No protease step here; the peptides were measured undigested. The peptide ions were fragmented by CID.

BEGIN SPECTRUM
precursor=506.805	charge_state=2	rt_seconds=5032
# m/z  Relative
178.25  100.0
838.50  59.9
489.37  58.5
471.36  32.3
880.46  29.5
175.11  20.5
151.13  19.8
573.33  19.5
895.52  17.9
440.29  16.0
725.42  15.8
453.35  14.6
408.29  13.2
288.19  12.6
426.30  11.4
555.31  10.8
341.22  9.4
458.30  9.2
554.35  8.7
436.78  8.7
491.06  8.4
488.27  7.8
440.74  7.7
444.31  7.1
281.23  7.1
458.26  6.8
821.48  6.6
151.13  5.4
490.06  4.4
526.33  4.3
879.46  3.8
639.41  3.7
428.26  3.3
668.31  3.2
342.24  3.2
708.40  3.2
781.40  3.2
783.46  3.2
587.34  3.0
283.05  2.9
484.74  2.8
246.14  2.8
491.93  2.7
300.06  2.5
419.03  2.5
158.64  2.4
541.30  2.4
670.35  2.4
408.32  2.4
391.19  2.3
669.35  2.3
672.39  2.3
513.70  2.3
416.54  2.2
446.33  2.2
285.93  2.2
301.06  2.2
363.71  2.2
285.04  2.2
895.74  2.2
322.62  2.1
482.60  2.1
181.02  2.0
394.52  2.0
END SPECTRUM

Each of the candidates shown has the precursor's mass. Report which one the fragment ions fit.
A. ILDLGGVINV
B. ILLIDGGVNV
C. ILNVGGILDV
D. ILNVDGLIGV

(D)

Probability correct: 99%
Fragment assignments:
175.11: y2
288.19: y3
341.22: b3
440.29: b4
458.30: y5
555.31: b5
573.33: y6
672.39: y7
708.40: b7-NH3
725.42: b7
821.48: b8-NH3
838.50: b8
895.52: b9